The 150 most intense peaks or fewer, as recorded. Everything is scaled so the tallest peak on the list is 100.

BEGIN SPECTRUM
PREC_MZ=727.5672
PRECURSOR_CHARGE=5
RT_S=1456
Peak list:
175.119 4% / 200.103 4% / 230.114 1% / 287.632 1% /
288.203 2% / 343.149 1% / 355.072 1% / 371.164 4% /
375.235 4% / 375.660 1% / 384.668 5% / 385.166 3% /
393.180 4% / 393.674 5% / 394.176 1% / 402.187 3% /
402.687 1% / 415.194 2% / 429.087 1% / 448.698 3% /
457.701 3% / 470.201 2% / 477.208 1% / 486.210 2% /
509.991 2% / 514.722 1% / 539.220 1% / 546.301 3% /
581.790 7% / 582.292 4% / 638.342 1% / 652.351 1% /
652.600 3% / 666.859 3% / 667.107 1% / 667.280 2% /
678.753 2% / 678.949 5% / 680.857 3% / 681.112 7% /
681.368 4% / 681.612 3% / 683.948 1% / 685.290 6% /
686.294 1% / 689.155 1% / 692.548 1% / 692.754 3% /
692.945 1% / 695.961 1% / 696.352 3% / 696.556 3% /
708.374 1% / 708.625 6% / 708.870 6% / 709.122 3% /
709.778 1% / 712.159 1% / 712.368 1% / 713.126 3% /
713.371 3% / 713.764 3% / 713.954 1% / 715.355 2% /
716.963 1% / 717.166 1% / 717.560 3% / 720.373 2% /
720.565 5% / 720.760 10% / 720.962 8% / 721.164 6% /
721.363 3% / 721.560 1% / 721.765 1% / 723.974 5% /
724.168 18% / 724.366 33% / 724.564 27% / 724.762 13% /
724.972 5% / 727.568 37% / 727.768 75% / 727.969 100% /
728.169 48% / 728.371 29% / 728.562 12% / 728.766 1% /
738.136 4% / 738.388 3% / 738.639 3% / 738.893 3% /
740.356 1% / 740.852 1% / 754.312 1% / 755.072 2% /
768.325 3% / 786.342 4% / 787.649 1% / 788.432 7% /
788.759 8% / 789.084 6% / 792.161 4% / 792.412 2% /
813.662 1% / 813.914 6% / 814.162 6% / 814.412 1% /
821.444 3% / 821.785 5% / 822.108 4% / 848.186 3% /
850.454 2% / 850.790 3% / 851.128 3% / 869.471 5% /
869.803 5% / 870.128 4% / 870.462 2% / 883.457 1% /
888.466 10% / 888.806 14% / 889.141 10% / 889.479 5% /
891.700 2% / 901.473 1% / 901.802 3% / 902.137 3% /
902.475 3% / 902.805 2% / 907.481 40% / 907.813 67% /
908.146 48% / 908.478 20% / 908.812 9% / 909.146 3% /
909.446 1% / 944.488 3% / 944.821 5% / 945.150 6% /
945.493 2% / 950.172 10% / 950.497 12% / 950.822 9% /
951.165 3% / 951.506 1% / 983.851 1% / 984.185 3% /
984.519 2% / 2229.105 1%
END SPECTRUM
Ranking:
1) ASSHSSQTQGGGSVTKKRKLESTESRSSFSQHAR - 90%
Chemical formula: C147H245N53O55
Intensity explained: 68%
Protein's organism: Homo sapiens
Neutral mass: 3632.800 Da
Peak identities: 727.969 -> precursor 5+ 2nd isotope; 727.768 -> precursor 5+ isotope; 907.813 -> y25 3+ isotope; 728.169 -> precursor 5+ 3rd isotope; 908.146 -> y25 3+ 2nd isotope; 907.481 -> y25 3+; 727.568 -> precursor 5+; 724.366 -> precursor-NH3 5+ isotope; 724.564 -> precursor-NH3 5+ 2nd isotope; 908.478 -> y25 3+ 3rd isotope; 724.168 -> precursor-NH3 5+; 888.806 -> y24 3+ isotope; 724.762 -> precursor-NH3 5+ 3rd isotope; 950.172 -> y26 3+; 889.141 -> y24 3+ 2nd isotope; 888.466 -> y24 3+; 581.790 -> y10 2+; 788.432 -> y20 3+; 685.290 -> b7; 723.974 -> precursor-H2O 5+; 393.674 -> b8 2+; 869.471 -> y23 3+; 889.479 -> y24 3+ 3rd isotope; 869.803 -> y23 3+ isotope; 821.785 -> y21 3+ isotope; 384.668 -> b8-H2O 2+; 786.342 -> b8; 175.119 -> y1; 200.103 -> y5 3+; 582.292 -> y10 2+ isotope; 768.325 -> b8-H2O; 851.128 -> y22 3+ 2nd isotope; 448.698 -> b9-H2O 2+; 821.444 -> y21 3+; 385.166 -> b8-H2O 2+ isotope; 850.790 -> y22 3+ isotope; 984.185 -> y27 3+ isotope; 457.701 -> b9 2+; 415.194 -> internal QTQG; 850.454 -> y22 3+; 486.210 -> b10 2+; 984.519 -> y27 3+ 2nd isotope; 667.280 -> b7-H2O; 470.201 -> b5; 686.294 -> b7 isotope; 394.176 -> b8 2+ isotope; 477.208 -> b10-H2O 2+; 638.342 -> b19 3+; 343.149 -> b7 2+; 740.852 -> y13 2+ isotope; 983.851 -> y27 3+; 740.356 -> y13 2+; 539.220 -> b6-H2O; 514.722 -> b11 2+

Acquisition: The sample was obtained from Homo sapiens. Enzyme used for proteolysis: trypsin. Fragment ions were generated by HCD.